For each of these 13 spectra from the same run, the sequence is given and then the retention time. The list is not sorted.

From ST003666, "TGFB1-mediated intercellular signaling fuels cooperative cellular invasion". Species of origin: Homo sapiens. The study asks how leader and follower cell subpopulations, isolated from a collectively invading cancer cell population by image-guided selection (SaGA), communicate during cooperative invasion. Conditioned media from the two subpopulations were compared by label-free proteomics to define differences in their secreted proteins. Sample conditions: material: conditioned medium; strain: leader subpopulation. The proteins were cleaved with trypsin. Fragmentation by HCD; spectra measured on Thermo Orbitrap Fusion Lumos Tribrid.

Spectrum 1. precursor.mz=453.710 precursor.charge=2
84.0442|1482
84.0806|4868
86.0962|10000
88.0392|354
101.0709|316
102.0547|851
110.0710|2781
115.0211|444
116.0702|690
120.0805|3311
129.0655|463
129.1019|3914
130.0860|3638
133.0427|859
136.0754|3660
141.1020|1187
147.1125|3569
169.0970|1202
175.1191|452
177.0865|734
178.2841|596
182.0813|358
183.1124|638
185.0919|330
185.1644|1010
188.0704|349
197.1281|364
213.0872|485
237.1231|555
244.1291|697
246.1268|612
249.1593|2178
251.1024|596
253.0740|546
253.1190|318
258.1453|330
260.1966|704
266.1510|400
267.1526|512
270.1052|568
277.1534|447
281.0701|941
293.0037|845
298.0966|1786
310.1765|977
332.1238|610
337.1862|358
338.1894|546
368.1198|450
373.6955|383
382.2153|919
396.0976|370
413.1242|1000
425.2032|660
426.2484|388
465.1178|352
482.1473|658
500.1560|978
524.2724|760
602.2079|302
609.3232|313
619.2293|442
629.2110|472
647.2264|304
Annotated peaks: 86.0962 = L/I immonium, 84.0806 = K-NH3 immonium, 129.1019 = y(1)-H2O, 130.0860 = y(1)-NH3, 147.1125 = y(1), 120.0805 = F immonium, 110.0710 = H immonium, 298.0966 = b(2), 413.1242 = b(3), 500.1560 = b(4), 133.0427 = a(1), 260.1966 = y(2), 482.1473 = b(4)-H2O, 270.1052 = a(2), 629.2110 = b(5)-H2O, 619.2293 = a(5), 373.6955 = y(6)++, 88.0392 = D immonium, 609.3232 = y(5), 647.2264 = b(5)
Ranked matches:
- C(cam)HDSFLK | 0.98
tR = 4.7 min

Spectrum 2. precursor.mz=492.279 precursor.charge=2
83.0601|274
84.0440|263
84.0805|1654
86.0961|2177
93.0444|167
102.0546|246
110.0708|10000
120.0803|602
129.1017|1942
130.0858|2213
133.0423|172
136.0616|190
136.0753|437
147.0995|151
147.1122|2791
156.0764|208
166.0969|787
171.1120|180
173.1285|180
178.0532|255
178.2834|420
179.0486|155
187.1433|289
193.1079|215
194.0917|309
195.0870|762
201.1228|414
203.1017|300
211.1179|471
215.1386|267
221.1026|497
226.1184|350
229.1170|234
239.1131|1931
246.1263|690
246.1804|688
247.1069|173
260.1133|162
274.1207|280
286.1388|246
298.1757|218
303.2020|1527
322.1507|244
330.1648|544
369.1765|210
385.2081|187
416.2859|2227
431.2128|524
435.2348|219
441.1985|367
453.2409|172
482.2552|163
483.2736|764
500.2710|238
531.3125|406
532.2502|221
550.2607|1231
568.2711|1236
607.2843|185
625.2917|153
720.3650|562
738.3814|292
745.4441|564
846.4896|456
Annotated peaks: 110.0708 = H immonium, 147.1122 = y(1), 416.2859 = y(4), 130.0858 = y(1)-NH3, 86.0961 = L/I immonium, 129.1017 = y(1)-H2O, 239.1131 = b(2), 84.0805 = K-NH3 immonium, 303.2020 = y(3), 568.2711 = b(5), 550.2607 = b(5)-H2O, 483.2736 = precursor-H2O++, 246.1804 = y(2), 745.4441 = y(7), 720.3650 = b(7)-H2O, 330.1648 = int TID, 431.2128 = int TTID, 221.1026 = b(2)-H2O, 211.1179 = a(2), 846.4896 = y(8), 201.1228 = int ID-CO, 531.3125 = y(5), 203.1017 = int TT, 738.3814 = b(7), 187.1433 = int TI-CO, 215.1386 = int TI, 286.1388 = int DIG, 322.1507 = b(3)-H2O, 229.1170 = int ID, 435.2348 = b(4)-H2O, 385.2081 = int DIGV, 171.1120 = int IG, 453.2409 = b(4)
Ranked matches:
- HTTIDIGVK | 0.99
tR = 10.8 min

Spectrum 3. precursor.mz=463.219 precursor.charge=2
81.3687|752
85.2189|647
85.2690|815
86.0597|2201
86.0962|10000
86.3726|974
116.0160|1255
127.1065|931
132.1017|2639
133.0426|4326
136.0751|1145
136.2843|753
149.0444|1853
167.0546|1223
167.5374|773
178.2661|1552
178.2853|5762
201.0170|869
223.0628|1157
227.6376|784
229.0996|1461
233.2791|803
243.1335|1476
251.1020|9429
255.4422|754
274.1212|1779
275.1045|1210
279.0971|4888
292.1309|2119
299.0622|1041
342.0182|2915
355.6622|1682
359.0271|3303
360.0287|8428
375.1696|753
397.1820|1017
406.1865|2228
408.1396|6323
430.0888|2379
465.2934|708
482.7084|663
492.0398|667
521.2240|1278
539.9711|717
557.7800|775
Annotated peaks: 86.0962 = L/I immonium, 251.1020 = a(2), 408.1396 = b(3), 279.0971 = b(2), 133.0426 = C(cam) immonium, 132.1017 = y(1), 292.1309 = y(2), 274.1212 = y(2)-H2O, 521.2240 = b(4), 136.0751 = Y immonium
Ranked matches:
- DYELLC(cam)L | 0.95
tR = 53.0 min

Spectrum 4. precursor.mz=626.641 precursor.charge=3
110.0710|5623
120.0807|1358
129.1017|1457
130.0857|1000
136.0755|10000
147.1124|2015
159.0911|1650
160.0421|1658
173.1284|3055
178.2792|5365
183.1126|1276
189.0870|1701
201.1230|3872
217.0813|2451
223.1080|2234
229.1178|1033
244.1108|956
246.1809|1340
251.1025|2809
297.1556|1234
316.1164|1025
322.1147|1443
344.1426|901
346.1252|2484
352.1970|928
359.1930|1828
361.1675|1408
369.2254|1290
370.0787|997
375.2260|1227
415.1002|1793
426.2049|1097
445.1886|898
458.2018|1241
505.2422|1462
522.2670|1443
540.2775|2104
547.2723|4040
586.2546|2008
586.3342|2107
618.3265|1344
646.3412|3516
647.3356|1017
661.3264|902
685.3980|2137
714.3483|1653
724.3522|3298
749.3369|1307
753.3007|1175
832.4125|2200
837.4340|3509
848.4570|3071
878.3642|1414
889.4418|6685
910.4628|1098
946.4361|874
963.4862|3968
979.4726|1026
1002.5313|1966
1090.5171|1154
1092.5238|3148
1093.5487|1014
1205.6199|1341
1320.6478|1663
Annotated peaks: 136.0755 = Y immonium, 963.4862 = y(8), 201.1230 = b(2), 1092.5238 = y(9), 848.4570 = y(7), 173.1284 = a(2), 346.1252 = int SEE, 685.3980 = y(6), 586.3342 = y(5), 147.1124 = y(1), 359.1930 = y(3), 1320.6478 = y(11), 129.1017 = y(1)-H2O, 1205.6199 = y(10), 183.1126 = b(2)-H2O, 130.0857 = y(1)-NH3, 344.1426 = int EVD, 445.1886 = int SEEV
Ranked matches:
- LSEEVDLEDYVARPDK | 0.99
tR = 32.2 min

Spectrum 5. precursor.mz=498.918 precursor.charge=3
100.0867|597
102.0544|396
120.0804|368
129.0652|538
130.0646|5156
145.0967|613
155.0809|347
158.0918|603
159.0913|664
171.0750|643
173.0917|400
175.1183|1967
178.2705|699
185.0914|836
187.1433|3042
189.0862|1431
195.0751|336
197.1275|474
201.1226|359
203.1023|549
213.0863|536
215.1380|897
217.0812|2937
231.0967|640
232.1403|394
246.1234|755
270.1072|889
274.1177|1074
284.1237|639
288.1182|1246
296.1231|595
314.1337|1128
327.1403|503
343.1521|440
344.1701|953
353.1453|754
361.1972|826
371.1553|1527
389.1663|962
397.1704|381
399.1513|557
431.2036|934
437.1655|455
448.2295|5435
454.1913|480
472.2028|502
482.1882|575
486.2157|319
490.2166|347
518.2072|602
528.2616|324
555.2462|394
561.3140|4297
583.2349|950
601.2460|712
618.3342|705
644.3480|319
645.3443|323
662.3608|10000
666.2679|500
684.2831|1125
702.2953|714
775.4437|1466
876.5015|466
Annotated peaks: 662.3608 = y(5), 448.2295 = y(3), 561.3140 = y(4), 187.1433 = int TI-CO, 217.0812 = b(2), 175.1183 = y(1), 371.1553 = b(4)-H2O, 775.4437 = y(6), 189.0862 = a(2), 288.1182 = b(3), 274.1177 = int SW, 389.1663 = b(4), 344.1701 = y(2)-NH3, 431.2036 = y(3)-NH3, 215.1380 = int TI, 270.1072 = b(3)-H2O, 185.0914 = int TT-H2O, 361.1972 = y(2), 246.1234 = int SW-CO, 702.2953 = b(7)-H2O, 601.2460 = b(6)-H2O, 159.0913 = W immonium, 231.0967 = int TE, 145.0967 = int AT-CO, 158.0918 = y(1)-NH3, 518.2072 = b(5), 203.1023 = int TT, 213.0863 = int TE-H2O, 197.1275 = int TI-H2O, 173.0917 = int AT, 102.0544 = E immonium, 201.1226 = int IS, 155.0809 = int AT-H2O, 490.2166 = a(5), 644.3480 = y(5)-H2O
Ranked matches:
- TDATETTITISWR | 0.99
tR = 33.6 min

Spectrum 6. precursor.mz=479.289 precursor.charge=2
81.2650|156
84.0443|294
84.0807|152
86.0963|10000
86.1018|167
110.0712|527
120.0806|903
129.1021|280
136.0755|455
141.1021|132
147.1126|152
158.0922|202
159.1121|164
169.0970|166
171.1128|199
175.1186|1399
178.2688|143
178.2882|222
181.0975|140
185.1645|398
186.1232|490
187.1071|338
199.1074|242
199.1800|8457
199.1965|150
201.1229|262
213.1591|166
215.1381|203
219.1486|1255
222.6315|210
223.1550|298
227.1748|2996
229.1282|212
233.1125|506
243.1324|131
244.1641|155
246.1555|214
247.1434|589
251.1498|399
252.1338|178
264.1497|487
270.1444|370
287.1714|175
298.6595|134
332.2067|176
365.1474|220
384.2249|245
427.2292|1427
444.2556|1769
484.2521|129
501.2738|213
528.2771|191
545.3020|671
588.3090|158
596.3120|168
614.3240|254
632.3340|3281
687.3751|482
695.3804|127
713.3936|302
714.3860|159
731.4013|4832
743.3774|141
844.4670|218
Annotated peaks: 86.0963 = L/I immonium, 199.1800 = a(2), 731.4013 = y(7), 632.3340 = y(6), 227.1748 = b(2), 444.2556 = y(4), 427.2292 = y(4)-NH3, 175.1186 = y(1), 545.3020 = y(5), 264.1497 = y(5)-H2O++, 185.1645 = int IV-CO, 270.1444 = int PTA, 187.1071 = int VS, 713.3936 = y(7)-H2O, 614.3240 = y(6)-H2O, 199.1074 = int TP, 246.1555 = y(2), 229.1282 = y(2)-NH3, 222.6315 = y(4)++, 158.0922 = y(1)-NH3, 171.1128 = int TP-CO, 528.2771 = y(5)-NH3, 252.1338 = int PTA-H2O, 169.0970 = int VS-H2O, 213.1591 = int IV, 159.1121 = int VS-CO, 181.0975 = int TP-H2O
Ranked matches:
- LIVSTPTAR | 0.99
tR = 15.2 min

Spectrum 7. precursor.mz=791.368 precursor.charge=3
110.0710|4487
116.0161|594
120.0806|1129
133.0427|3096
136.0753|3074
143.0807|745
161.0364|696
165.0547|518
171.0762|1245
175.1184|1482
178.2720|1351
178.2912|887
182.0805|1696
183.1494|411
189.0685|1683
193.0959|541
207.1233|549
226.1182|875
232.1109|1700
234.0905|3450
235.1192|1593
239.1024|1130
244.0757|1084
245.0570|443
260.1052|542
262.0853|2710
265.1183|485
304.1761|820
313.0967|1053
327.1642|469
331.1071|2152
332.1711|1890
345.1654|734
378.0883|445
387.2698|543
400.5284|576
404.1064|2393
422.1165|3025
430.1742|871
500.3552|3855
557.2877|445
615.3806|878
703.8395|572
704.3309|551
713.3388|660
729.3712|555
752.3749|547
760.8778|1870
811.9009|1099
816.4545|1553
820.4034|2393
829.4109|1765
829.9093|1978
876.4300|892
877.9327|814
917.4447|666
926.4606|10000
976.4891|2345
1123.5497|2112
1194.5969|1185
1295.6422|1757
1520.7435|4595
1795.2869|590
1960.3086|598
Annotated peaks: 926.4606 = y(16)++, 1520.7435 = y(13), 110.0710 = H immonium, 500.3552 = y(4), 234.0905 = a(2), 133.0427 = a(1), 422.1165 = b(3), 262.0853 = b(2), 404.1064 = b(3)-H2O, 820.4034 = y(14)-H2O++, 976.4891 = y(8), 1123.5497 = y(9), 829.9093 = y(14)++ isotope, 332.1711 = int PPH, 760.8778 = y(13)++, 829.4109 = y(14)++, 1295.6422 = y(11), 232.1109 = int C(cam)V-CO, 235.1192 = int PH, 816.4545 = y(7), 175.1184 = y(1), 1194.5969 = y(10), 120.0806 = F immonium, 244.0757 = b(2)-H2O, 615.3806 = y(5), 226.1182 = int PQ, 877.9327 = y(15)++, 917.4447 = y(16)-H2O++, 703.8395 = y(12)-NH3++, 207.1233 = int PH-CO, 387.2698 = y(3), 260.1052 = int C(cam)V, 327.1642 = int PQT
Ranked matches:
- C(cam)TC(cam)VPPHPQTAFC(cam)NSDLVIR | 0.99
tR = 32.1 min

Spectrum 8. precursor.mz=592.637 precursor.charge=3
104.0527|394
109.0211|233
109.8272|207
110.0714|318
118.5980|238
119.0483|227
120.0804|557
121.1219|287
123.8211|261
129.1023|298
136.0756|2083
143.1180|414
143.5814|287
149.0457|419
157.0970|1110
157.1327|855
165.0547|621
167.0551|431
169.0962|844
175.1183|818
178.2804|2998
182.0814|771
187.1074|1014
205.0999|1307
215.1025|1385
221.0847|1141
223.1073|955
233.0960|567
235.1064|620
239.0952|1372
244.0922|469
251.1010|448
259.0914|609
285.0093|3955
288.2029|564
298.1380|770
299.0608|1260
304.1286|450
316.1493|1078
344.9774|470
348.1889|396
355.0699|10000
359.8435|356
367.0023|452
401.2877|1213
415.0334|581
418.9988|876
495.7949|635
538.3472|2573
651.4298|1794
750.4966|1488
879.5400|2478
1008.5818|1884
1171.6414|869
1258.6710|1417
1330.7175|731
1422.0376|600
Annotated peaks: 538.3472 = y(4), 879.5400 = y(7), 136.0756 = Y immonium, 1008.5818 = y(8), 651.4298 = y(5), 750.4966 = y(6), 1258.6710 = y(10), 215.1025 = b(2), 401.2877 = y(3), 316.1493 = b(3), 187.1074 = a(2), 1171.6414 = y(9), 175.1183 = y(1), 298.1380 = b(3)-H2O, 495.7949 = y(8)-H2O++, 288.2029 = y(2), 104.0527 = M immonium, 110.0714 = H immonium
Ranked matches:
- VDTMASYEEVLHLLR | 0.99
tR = 52.9 min

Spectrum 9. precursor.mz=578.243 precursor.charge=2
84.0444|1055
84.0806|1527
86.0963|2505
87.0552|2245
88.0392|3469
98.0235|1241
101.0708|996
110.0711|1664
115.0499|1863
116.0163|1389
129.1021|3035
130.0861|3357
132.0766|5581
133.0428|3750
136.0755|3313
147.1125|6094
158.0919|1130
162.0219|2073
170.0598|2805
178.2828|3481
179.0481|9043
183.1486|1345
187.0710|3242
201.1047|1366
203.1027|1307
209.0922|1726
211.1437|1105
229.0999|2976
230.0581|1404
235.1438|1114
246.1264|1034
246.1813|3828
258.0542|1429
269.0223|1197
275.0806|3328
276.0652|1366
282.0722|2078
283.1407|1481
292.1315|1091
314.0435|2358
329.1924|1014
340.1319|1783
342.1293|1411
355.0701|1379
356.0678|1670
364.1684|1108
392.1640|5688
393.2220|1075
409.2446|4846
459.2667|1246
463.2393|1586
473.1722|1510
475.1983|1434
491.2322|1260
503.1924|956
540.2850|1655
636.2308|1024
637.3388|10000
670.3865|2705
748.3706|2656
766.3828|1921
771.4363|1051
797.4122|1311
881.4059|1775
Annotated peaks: 637.3388 = y(5), 147.1125 = y(1), 392.1640 = int PMY, 409.2446 = y(3), 246.1813 = y(2), 133.0428 = C(cam) immonium, 88.0392 = D immonium, 130.0861 = y(1)-NH3, 275.0806 = b(2), 136.0755 = Y immonium, 129.1021 = y(1)-H2O, 748.3706 = y(6)-H2O, 87.0552 = a(1), 766.3828 = y(6), 881.4059 = y(7), 540.2850 = y(4), 84.0806 = K-NH3 immonium, 473.1722 = int DEPM, 258.0542 = b(2)-NH3, 342.1293 = int DEP, 491.2322 = int PMYV, 84.0444 = E-H2O immonium
Ranked matches:
- NC(cam)DEPMYVK | 0.99
tR = 9.5 min

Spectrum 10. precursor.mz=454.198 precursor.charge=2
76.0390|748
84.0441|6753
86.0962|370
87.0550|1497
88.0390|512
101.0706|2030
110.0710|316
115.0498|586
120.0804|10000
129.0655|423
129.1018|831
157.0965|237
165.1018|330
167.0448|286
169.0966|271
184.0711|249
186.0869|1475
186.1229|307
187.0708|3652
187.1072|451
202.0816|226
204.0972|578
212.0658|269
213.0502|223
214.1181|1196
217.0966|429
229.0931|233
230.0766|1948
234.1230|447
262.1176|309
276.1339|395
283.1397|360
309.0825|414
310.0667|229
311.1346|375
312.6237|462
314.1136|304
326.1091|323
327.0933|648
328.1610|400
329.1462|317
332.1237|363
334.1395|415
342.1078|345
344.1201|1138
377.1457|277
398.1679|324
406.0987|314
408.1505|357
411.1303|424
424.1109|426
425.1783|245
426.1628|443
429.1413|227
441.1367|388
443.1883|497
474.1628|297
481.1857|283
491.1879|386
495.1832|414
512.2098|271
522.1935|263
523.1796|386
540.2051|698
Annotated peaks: 120.0804 = F immonium, 84.0441 = Q-NH3 immonium, 187.0708 = y(2)-NH3, 101.0706 = Q immonium, 230.0766 = int ND, 87.0550 = a(2), 186.0869 = y(2)-H2O, 214.1181 = b(3), 344.1201 = int NDN, 129.1018 = int GV-CO, 76.0390 = y(1), 540.2051 = b(6)-NH3, 115.0498 = b(2), 204.0972 = y(2), 88.0390 = D immonium, 443.1883 = b(5), 234.1230 = int NF-CO, 426.1628 = b(5)-NH3, 334.1395 = y(3)-NH3, 328.1610 = b(4), 276.1339 = int FQ, 491.1879 = int NDNF, 311.1346 = b(4)-NH3, 329.1462 = int VND, 262.1176 = int NF, 186.1229 = a(3), 377.1457 = int DNF, 425.1783 = b(5)-H2O, 157.0965 = int GV, 202.0816 = int ND-CO
Ranked matches:
- GGVNDNFQG | 0.99
tR = 9.6 min

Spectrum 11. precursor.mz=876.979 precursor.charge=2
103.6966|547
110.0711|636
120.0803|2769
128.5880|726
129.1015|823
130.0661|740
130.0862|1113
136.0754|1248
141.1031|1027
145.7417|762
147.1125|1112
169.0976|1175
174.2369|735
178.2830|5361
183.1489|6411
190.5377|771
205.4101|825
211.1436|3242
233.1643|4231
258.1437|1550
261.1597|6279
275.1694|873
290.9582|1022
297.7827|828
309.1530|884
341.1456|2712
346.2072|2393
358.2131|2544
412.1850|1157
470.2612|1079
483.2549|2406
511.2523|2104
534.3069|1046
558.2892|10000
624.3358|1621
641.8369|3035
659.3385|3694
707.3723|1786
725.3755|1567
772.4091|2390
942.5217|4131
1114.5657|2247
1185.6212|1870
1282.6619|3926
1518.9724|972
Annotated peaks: 558.2892 = y(5), 183.1489 = int PL-CO, 261.1597 = b(2), 233.1643 = a(2), 942.5217 = y(9), 1282.6619 = y(13), 659.3385 = y(6), 211.1436 = int PL, 641.8369 = y(13)++, 120.0803 = F immonium, 341.1456 = int PAGD, 358.2131 = b(3), 346.2072 = y(3), 772.4091 = y(7), 1114.5657 = y(11), 511.2523 = int PAGDGL, 1185.6212 = y(12), 258.1437 = y(2)-NH3, 169.0976 = int PA, 412.1850 = int PDAQ, 130.0862 = y(1)-NH3, 147.1125 = y(1), 141.1031 = int PA-CO, 275.1694 = y(2), 129.1015 = y(1)-H2O
Ranked matches:
- IFPLPAGDGLLTPDAQK | 0.99
tR = 49.8 min

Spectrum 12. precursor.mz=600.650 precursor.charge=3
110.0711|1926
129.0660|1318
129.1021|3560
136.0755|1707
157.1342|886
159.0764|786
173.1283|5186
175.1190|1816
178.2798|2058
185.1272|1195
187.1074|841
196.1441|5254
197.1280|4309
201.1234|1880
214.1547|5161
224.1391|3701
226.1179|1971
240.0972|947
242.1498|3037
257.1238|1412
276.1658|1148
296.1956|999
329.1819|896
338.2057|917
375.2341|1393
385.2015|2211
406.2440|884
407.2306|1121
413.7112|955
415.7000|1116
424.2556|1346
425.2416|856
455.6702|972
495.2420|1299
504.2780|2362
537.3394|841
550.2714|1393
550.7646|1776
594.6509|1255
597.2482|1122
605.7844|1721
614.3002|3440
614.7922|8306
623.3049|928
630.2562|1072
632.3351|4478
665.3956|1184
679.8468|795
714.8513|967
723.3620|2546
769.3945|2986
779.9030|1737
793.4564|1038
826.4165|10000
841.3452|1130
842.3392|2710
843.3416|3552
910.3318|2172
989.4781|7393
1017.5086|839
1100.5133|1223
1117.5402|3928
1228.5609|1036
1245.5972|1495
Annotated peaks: 826.4165 = y(7), 614.7922 = y(10)-NH3++, 989.4781 = y(8), 173.1283 = int IS-CO, 214.1547 = a(2), 632.3351 = y(5), 1117.5402 = y(9), 224.1391 = b(2)-H2O, 614.3002 = y(10)-H2O++, 242.1498 = b(2), 769.3945 = y(6), 723.3620 = y(12)++, 504.2780 = y(4), 385.2015 = y(6)++, 110.0711 = H immonium, 201.1234 = int IS, 175.1190 = y(1), 550.7646 = y(9)-NH3++, 779.9030 = y(13)++, 136.0755 = Y immonium, 1245.5972 = y(10), 257.1238 = int QQ, 375.2341 = y(3), 550.2714 = y(9)-H2O++, 424.2556 = b(4)-H2O, 495.2420 = y(8)++, 594.6509 = precursor-H2O+++, 1100.5133 = y(9)-NH3, 665.3956 = b(6)-H2O, 276.1658 = y(2), 793.4564 = b(7)-H2O, 1228.5609 = y(10)-NH3, 714.8513 = y(12)-NH3++, 413.7112 = y(7)++, 623.3049 = y(10)++, 338.2057 = b(3)-NH3, 329.1819 = int SIQ, 425.2416 = b(4)-NH3, 537.3394 = b(5)-H2O, 679.8468 = y(11)++
Ranked matches:
- QLISIQQYGHQEVTR | 0.99
tR = 22.1 min

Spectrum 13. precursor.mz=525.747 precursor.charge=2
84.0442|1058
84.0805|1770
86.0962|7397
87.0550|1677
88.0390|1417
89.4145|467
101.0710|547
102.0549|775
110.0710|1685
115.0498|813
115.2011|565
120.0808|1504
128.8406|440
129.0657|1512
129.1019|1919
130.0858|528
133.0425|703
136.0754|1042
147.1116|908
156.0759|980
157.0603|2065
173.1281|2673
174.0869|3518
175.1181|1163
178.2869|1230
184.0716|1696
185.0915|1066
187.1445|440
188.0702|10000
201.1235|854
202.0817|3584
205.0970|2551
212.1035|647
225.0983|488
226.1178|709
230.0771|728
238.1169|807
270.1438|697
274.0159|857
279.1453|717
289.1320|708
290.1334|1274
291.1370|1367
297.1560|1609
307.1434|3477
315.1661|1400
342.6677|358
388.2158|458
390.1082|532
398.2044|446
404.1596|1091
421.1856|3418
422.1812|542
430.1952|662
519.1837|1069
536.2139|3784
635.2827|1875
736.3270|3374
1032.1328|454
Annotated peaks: 86.0962 = L/I immonium, 536.2139 = y(4), 202.0817 = b(2), 174.0869 = a(2), 307.1434 = y(2), 421.1856 = y(3), 736.3270 = y(6), 173.1281 = int SI-CO, 129.1019 = y(1)-H2O, 635.2827 = y(5), 84.0805 = K-NH3 immonium, 184.0716 = b(2)-H2O, 87.0550 = a(1), 297.1560 = b(3)-H2O, 88.0390 = D immonium, 315.1661 = b(3), 404.1596 = y(3)-NH3, 519.1837 = y(4)-NH3, 147.1116 = y(1), 201.1235 = int SI, 230.0771 = int DN, 289.1320 = y(2)-H2O, 133.0425 = C(cam) immonium, 430.1952 = int TVDN, 390.1082 = int DNC(cam), 130.0858 = y(1)-NH3, 398.2044 = b(4)-H2O
Ranked matches:
- NSITVDNC(cam)K | 0.99
tR = 4.4 min